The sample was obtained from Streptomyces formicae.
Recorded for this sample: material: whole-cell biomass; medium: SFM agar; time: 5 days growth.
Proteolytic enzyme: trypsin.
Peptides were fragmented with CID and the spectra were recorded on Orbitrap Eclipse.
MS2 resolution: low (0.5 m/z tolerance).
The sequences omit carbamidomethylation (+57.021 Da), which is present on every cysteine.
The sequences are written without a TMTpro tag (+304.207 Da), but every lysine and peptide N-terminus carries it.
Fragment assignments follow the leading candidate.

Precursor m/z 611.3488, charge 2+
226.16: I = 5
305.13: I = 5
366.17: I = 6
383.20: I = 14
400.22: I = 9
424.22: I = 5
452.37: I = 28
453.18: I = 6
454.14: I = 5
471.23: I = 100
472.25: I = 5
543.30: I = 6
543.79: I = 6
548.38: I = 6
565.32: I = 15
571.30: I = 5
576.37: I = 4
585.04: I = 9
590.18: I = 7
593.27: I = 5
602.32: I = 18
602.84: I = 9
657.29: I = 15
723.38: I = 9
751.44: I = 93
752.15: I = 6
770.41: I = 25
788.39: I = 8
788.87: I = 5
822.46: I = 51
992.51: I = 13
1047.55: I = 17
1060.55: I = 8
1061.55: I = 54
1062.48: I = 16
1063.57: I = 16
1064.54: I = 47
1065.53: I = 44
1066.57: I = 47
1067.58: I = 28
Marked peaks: 383.20 is y3-NH3, 400.22 is y3, 424.22 is a1, 452.37 is b1, 453.18 is b1 isotope, 471.23 is y4, 472.25 is y4 isotope, 548.38 is b2-NH3, 565.32 is b2, 602.32 is precursor-H2O++, 657.29 is y6, 723.38 is a4, 751.44 is b4, 770.41 is y7, 822.46 is b5, 1047.55 is b7
Proposed sequence: FLGEAPQR (prob. 0.99)
Modifications: only the fixed ones
Elemental formula: C49[13C]7H89N13[15N]2O15
Calculated monoisotopic mass: 1220.6838 Da
Precursor mass error: -0.6 ppm
Explained intensity: 53%
Backbone bonds with an ion: 5 of 7
Organism: Streptomyces formicae
Observed mass: 1220.683 Da
Order not fixed by the main ion series: G3-E4, P6-Q7